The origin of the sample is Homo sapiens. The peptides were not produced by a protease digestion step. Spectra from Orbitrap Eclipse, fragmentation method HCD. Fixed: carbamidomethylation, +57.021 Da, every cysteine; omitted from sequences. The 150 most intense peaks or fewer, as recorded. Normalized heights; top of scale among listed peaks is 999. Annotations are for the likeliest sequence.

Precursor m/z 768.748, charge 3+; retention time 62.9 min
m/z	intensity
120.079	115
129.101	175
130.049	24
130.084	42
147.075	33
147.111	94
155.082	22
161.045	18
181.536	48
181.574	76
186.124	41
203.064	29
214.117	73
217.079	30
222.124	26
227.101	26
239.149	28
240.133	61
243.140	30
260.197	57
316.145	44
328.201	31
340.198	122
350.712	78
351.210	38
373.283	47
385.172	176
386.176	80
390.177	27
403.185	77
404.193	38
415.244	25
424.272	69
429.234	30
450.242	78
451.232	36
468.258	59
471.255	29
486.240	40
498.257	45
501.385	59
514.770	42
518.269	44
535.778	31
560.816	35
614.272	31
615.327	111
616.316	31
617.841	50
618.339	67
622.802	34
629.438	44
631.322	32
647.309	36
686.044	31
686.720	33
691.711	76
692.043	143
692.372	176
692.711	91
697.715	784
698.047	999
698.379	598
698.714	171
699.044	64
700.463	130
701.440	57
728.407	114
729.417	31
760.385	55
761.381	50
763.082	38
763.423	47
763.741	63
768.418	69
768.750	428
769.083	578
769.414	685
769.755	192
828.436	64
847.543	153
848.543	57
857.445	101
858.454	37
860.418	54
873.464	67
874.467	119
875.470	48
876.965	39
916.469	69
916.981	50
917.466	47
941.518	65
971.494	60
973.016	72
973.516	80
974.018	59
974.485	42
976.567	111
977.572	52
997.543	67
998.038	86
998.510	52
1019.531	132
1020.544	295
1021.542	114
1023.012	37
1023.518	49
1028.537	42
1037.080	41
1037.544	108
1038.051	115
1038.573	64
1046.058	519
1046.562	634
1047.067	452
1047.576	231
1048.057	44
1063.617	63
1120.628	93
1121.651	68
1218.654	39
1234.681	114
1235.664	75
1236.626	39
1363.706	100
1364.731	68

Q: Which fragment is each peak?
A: y1 (147.11); y2 (260.20); y3 (373.28); y4 (501.39); y5 (629.44); y6 (700.46); y7 (847.54); y7(2+) (424.27); y8 (976.57); y9 (1063.62); y10 (1120.63); y10(2+) (560.82); y11 (1234.68); y11(2+) (617.84); y12 (1363.71); y18(2+) (997.54); y19(2+) (1046.06); y19(3+) (697.72); b3 (214.12); b9 (828.44); b10 (941.52); b10(2+) (471.26); b11(2+) (535.78); b20(2+) (1023.01); y1-H2O (129.10); y1-NH3 (130.08); y19-H2O(2+) (1037.08); y19-NH3(2+) (1037.54); a3 (186.12); precursor-NH3(3+) (763.08); precursor(3+) (768.75); internal-PGGK (340.20); internal-PGGKQ (468.26); internal-PGGKQF (615.33); F immonium (120.08); y11(2+) isotope (618.34); y19(3+) isotope (698.05); y19(3+) 2nd isotope (698.38); y19(3+) 3rd isotope (698.71); precursor-NH3(3+) isotope (763.42); precursor(3+) isotope (769.08); precursor(3+) 2nd isotope (769.41); precursor(3+) 3rd isotope (769.76); y7 isotope (848.54); y8 isotope (977.57); y18(2+) isotope (998.04); b20(2+) isotope (1023.52); y19-NH3(2+) isotope (1038.05); y19(2+) isotope (1046.56); y19(2+) 2nd isotope (1047.07); y19(2+) 3rd isotope (1047.58)

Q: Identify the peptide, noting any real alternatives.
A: GGVPGGKQFIENGSEFAQKLLK 99%